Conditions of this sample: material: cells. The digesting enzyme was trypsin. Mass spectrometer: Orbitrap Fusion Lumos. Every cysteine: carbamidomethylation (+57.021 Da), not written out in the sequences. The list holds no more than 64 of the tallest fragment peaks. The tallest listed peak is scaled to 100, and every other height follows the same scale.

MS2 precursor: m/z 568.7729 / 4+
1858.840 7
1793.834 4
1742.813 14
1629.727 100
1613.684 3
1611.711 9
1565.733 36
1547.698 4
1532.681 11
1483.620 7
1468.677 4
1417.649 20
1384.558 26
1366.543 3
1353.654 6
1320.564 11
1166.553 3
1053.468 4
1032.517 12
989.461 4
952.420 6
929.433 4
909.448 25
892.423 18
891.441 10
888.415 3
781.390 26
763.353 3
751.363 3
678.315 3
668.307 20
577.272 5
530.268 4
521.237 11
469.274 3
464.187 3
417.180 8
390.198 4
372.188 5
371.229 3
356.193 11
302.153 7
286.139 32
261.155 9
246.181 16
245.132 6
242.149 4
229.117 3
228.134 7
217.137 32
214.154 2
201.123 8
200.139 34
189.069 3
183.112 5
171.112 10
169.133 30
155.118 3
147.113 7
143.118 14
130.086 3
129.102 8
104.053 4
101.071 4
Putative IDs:
1. IMGLDLPDGGHLTHGYM(ox)SDVK, probability 99%
Monoisotopic mass: 2271.0664 Da | Precursor mass error: -1.7 ppm | Share of listed intensity explained: 50% | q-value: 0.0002 | Stretches of unproven order: I1-M2, G9-H11, H14-D19
What each peak is:
* 104.05 = M immonium
* 129.10 = y1-18
* 130.09 = y1-17
* 147.11 = y1
* 217.14 = a2
* 245.13 = b2
* 246.18 = y2
* 286.14 = int GLD
* 302.15 = b3
* 417.18 = int MGLD
* 464.19 = int PDGGH
* 530.27 = b5
* 577.27 = y5-18
* 751.36 = y7-64
* 888.42 = y8-64
* 929.43 = y17(2+)
* 952.42 = y8
* 1053.47 = y9
* 1166.55 = y10
* 1353.65 = y13-64
* 1417.65 = y13
* 1468.68 = y14-64
* 1532.68 = y14
* 1565.73 = y15-64
* 1611.71 = y15-18
* 1629.73 = y15
* 1742.81 = y16
* 1793.83 = y17-64